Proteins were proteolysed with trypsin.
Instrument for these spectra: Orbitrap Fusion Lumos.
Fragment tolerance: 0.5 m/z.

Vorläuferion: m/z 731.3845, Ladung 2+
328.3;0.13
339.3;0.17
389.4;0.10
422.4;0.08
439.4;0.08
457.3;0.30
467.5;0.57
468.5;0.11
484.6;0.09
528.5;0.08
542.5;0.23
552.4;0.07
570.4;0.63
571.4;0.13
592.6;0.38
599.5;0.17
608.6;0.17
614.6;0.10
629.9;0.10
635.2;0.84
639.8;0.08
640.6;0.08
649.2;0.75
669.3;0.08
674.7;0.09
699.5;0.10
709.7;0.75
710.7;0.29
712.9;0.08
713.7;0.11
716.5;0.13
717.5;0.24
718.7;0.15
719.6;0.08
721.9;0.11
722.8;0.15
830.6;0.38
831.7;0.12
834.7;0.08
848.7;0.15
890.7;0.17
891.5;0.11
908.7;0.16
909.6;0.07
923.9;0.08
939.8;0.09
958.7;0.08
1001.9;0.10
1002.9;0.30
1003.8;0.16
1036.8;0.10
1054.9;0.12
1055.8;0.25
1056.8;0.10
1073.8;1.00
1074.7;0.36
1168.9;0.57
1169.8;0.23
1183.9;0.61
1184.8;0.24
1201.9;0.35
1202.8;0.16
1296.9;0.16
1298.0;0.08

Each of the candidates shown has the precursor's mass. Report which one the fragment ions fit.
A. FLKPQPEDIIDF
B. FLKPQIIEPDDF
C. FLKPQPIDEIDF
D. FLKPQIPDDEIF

Answer: D (FLKPQIPDDEIF).

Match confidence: very strong, 98%
Ion assignments: {"b(3)": 389.4, "b(10)^2+ or y(10)-H2O^2+": 592.6, "b(5)": 614.6, "b(11)^2+ or y(11)-H2O^2+": 649.2, "b(6)-H2O": 709.7, "y(6)-H2O": 717.5, "precursor-H2O^2+": 722.8, "y(7)": 848.7, "b(8)": 939.8, "y(8)-H2O": 958.7, "b(9)-H2O": 1036.8, "b(9)": 1054.9, "y(9)": 1073.8, "y(9) isotope": 1074.7, "b(10)": 1183.9, "b(10) isotope": 1184.8, "y(10)": 1201.9, "y(10) isotope": 1202.8, "b(11)": 1296.9}